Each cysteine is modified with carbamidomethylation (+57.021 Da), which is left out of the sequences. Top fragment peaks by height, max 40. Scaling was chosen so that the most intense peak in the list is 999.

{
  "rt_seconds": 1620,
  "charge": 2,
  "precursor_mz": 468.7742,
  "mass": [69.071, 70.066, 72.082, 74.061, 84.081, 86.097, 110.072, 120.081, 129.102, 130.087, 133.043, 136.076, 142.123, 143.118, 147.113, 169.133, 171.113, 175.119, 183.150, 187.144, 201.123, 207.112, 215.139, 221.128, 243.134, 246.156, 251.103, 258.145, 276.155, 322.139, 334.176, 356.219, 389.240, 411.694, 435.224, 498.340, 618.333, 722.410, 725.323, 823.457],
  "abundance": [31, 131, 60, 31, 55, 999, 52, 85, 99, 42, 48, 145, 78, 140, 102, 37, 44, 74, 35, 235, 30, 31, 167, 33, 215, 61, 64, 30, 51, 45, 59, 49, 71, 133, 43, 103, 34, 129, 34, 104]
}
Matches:
  ITGYIIEK, probability 50%
  LTGYILEK, probability 50%
These differ only by I and L, which have the same mass.
Observed mass: 935.534 Da
Assignments (first sequence): {"147.113": "y(1) +K", "276.155": "y(2) +E", "389.240": "y(3) +I", "722.410": "y(6) +GYI", "823.457": "y(7) +T", "215.139": "b(2) +IT", "435.224": "b(4) +GY", "129.102": "y(1)-H2O", "130.087": "y(1)-NH3", "258.145": "y(2)-H2O", "187.144": "a(2)", "243.134": "int IE", "322.139": "int TGY", "334.176": "int GYI", "356.219": "int IIE", "74.061": "imm. T", "84.081": "imm. K-NH3", "86.097": "imm. L/I", "136.076": "imm. Y"}

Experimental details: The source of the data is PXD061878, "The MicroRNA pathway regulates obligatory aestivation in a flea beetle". The biological source of the sample is Psylliodes chrysocephalus. The sample: material: whole body, adult females (pool of 4). The enzyme used for digestion was trypsin. The spectra come from Q Exactive, and fragmentation was by HCD.